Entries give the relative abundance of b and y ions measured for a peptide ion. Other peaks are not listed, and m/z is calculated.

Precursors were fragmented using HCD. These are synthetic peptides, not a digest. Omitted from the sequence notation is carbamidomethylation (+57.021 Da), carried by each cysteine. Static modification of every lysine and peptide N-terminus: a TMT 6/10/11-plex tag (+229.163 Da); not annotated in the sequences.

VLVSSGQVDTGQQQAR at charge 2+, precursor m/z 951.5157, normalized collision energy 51
#1 175.12   330 = y1
#2 246.16   60 = y2
#3 329.24   999 = b1
#4 374.21   40 = y3
#5 442.32   519 = b2
#6 502.27   30 = y4
#7 541.39   200 = b3
#8 628.42   80 = b4
#9 687.35   30 = y6
#10 715.46   40 = b5
#11 772.48   40 = b6
#12 788.40   80 = y7
#13 900.54   30 = b7

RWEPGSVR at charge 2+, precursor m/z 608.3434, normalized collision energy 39
#1 175.12   999 = y1
#2 258.15   60 = y5++
#3 274.19   50 = y2
#4 386.27   310 = b1
#5 471.75   150 = b6++
#6 515.29   789 = y5
#7 521.29   140 = b7++
#8 701.39   390 = b3
#9 798.45   60 = b4
#10 830.42   270 = y7
#11 942.50   110 = b6

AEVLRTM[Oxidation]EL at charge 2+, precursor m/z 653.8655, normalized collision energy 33
#1 132.10   90 = y1
#2 261.14   90 = y2
#3 301.21   470 = b1
#4 399.76   529 = b5++
#5 408.18   130 = y3
#6 430.25   539 = b2
#7 450.28   170 = b6++
#8 509.23   90 = y4
#9 523.80   140 = b7++
#10 529.32   779 = b3
#11 588.32   999 = b8++
#12 642.40   629 = b4
#13 665.33   70 = y5
#14 877.48   210 = y7
#15 1006.52   160 = y8

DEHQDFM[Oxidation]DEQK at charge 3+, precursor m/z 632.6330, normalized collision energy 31
#1 306.15   40 = b3++
#2 345.20   60 = b1
#3 370.18   200 = b4++
#4 376.28   240 = y1
#5 427.70   739 = b5++
#6 448.22   40 = y5++
#7 474.24   70 = b2
#8 501.23   330 = b6++
#9 504.33   280 = y2
#10 521.76   30 = y6++
#11 574.75   300 = b7++
#12 611.30   999 = b3
#13 632.26   300 = b8++
#14 643.30   30 = y8++
#15 696.78   180 = b9++
#16 739.36   60 = b4
#17 748.40   360 = y4
#18 760.81   40 = b10++
#19 776.35   20 = y10++
#20 854.38   140 = b5
#21 895.44   110 = y5
#22 1001.45   50 = b6
#23 1042.51   60 = y6
#24 1157.53   50 = y7

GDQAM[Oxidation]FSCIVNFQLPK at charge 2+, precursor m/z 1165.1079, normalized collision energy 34
#1 287.19   10 = b1
#2 376.28   80 = y1
#3 402.22   180 = b2
#4 473.33   999 = y2
#5 530.28   60 = b3
#6 586.41   160 = y3
#7 601.31   90 = b4
#8 714.47   60 = y4
#9 748.35   50 = b5
#10 861.54   60 = y5
#11 895.42   30 = b6
#12 975.58   70 = y6
#13 982.45   20 = b7
#14 1074.65   50 = y7
#15 1142.48   30 = b8
#16 1255.56   20 = b9
#17 1354.63   20 = b10
#18 1434.80   10 = y10

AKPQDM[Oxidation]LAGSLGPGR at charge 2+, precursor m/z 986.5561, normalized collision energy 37
#1 175.12   129 = y1
#2 301.21   226 = b1
#3 329.19   107 = y3
#4 386.21   204 = y4
#5 499.30   150 = y5
#6 586.33   75 = y6
#7 629.87   21 = b7++
#8 643.35   129 = y7
#9 658.47   999 = b2
#10 693.89   32 = b9++
#11 714.39   118 = y8
#12 737.41   43 = b10++
#13 755.52   21 = b3
#14 793.95   21 = b11++
#15 822.46   32 = b12++
#16 827.47   129 = y9
#17 836.46   64 = y14++
#18 883.58   64 = b4
#19 899.50   32 = b14++
#20 974.51   161 = y10
#21 998.60   870 = b5
#22 1314.65   150 = y13

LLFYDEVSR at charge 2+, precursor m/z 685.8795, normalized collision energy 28
#1 175.12   290 = y1
#2 262.15   50 = y2
#3 343.25   500 = b1
#4 361.22   340 = y3
#5 456.34   290 = b2
#6 490.26   999 = y4
#7 603.41   160 = b3
#8 605.29   50 = y5
#9 766.47   80 = b4
#10 768.35   120 = y6
#11 881.50   609 = b5
#12 915.42   220 = y7
#13 1010.54   280 = b6
#14 1028.50   250 = y8
#15 1109.61   110 = b7
#16 1196.64   70 = b8

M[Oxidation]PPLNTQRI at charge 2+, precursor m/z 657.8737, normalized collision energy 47
#1 132.10   85 = y1
#2 288.20   170 = y2
#3 377.21   712 = b1
#4 416.26   234 = y3
#5 421.25   42 = y7++
#6 469.77   74 = y8++
#7 474.26   74 = b2
#8 517.31   159 = y4
#9 571.31   74 = b3
#10 631.35   330 = y5
#11 684.40   96 = b4
#12 744.44   170 = y6
#13 798.44   330 = b5
#14 841.49   457 = y7
#15 938.54   999 = y8

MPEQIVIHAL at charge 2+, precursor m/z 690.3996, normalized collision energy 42
#1 132.10   20 = y1
#2 203.14   30 = y2
#3 333.22   190 = y6++
#4 340.20   280 = y3
#5 361.21   569 = b1
#6 453.28   20 = y4
#7 458.26   20 = b2
#8 587.31   310 = b3
#9 715.36   999 = b4
#10 828.45   669 = b5
#11 927.52   430 = b6
#12 1040.60   110 = b7

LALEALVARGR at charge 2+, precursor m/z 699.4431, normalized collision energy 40
#1 175.12   310 = y1
#2 232.14   350 = y2
#3 343.25   999 = b1
#4 388.24   60 = y3
#5 414.29   949 = b2
#6 459.28   90 = y4
#7 527.38   370 = b3
#8 558.35   60 = y5
#9 583.88   200 = b9++
#10 612.39   170 = b10++
#11 656.42   529 = b4
#12 671.43   80 = y6
#13 727.46   609 = b5
#14 742.47   240 = y7
#15 840.54   460 = b6
#16 871.51   120 = y8
#17 939.61   190 = b7
#18 984.59   110 = y9
#19 1010.64   90 = b8
#20 1055.63   180 = y10
#21 1166.75   30 = b9